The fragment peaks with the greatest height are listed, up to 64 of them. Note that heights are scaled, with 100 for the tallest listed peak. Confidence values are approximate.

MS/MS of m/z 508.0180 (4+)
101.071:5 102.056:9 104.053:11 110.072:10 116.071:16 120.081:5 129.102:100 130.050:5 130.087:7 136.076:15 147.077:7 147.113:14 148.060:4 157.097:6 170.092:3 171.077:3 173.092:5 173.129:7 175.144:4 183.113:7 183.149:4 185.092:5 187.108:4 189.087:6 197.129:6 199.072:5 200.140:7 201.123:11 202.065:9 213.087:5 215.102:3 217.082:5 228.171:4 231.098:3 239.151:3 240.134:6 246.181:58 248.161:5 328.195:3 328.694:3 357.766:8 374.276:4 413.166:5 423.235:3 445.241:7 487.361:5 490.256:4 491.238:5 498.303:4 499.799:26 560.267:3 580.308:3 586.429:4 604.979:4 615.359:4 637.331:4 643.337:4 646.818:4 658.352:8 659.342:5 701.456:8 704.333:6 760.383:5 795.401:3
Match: MSTVHAITATQKTVDGPSGK
Estimated probability: 90%
Monoisotopic mass: 2028.0310 Da | Mass error: +5.9 ppm | Explained intensity: 32% | Protein: Glyceraldehyde-3-phosphate dehydrogenase (D7RF66) | Position in protein: 173-192 | Residues the ladder does not order: M1-K12, G16-G19
Annotation: 101.071: Q immonium | 104.053: M immonium | 110.072: H immonium | 129.102: y_1-H2O | 130.087: y_1-NH3 | 147.113: y_1 | 187.108: y_2-NH3 | 445.241: y_5 | 560.267: y_6 | 659.342: y_7 | 760.383: y_8

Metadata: The biological material was derived from Siniperca chuatsi. The study profiles the peptidome of Chouguiyu, a traditional fermented mandarin fish, after 0, 4 and 8 days of fermentation, with three samples per time point. It aims to identify ACE inhibitory peptides, their precursor proteins, and the microbes whose proteases may form them. Fish homogenised in 0.01 M HCl, ethanol precipitation of protein, desalting, lyophilisation, Oasis HLB and MCX cleanup; Easy-nLC 1200 C18 90 min gradient, Q Exactive HF-X positive mode, m/z 350-1500, data-dependent top-20 MS/MS. The sample: material: fermented fish (Chouguiyu); treatment: spontaneous fermentation; time: 8 days fermentation; extract: peptide extract (0.01 M HCl, ethanol deproteinised). Sample preparation did not include digestion with a protease. The spectra were recorded with HCD fragmentation.